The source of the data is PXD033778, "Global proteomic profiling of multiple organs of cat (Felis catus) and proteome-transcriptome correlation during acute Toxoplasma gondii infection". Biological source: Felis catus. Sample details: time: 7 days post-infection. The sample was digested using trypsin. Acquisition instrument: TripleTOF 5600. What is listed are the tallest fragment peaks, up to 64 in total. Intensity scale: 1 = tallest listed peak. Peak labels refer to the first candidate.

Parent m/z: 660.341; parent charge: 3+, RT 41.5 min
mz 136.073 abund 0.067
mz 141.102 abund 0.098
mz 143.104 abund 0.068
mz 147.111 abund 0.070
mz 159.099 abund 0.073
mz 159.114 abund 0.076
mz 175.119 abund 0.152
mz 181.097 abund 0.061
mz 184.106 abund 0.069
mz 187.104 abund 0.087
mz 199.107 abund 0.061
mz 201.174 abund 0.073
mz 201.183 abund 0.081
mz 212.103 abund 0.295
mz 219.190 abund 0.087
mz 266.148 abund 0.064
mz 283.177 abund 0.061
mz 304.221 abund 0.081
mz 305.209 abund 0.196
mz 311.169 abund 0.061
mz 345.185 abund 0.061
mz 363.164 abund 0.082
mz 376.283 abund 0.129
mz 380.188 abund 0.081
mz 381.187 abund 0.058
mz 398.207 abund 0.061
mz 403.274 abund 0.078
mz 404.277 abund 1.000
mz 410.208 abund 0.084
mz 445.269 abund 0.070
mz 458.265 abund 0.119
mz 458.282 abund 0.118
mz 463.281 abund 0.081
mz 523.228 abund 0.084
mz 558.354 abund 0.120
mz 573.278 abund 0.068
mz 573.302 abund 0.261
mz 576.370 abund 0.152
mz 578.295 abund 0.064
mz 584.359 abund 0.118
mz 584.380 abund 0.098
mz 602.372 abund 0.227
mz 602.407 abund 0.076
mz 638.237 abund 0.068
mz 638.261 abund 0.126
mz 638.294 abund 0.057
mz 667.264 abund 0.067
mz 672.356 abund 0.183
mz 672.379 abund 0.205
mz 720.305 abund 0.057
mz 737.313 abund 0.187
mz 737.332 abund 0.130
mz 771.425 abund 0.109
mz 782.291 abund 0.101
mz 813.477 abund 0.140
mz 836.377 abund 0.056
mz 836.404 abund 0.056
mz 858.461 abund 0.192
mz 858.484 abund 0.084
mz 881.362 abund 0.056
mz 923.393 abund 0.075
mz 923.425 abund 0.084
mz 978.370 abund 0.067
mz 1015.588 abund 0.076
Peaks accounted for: 175.119 y1 +R | 720.305 y5 | 463.281 b2 +(+304.21)-AS | 576.370 b3 +L | 445.269 b2-H2O | 558.354 b3-H2O
Best match: (+304.21)-ASLLQAIEEC(+57.02)QQER
Probability: 0.90
Modifications: an iTRAQ 8-plex tag on the N-terminus and carbamidomethylation on C10
Backbone bonds with an ion: 4 of 13
Protein match: Tripartite motif containing 46 (TRIM46, A0ABI7X0F5)
Species: Felis catus
Order not shown by the fragments: A1-S2, L4-E9, C10-E13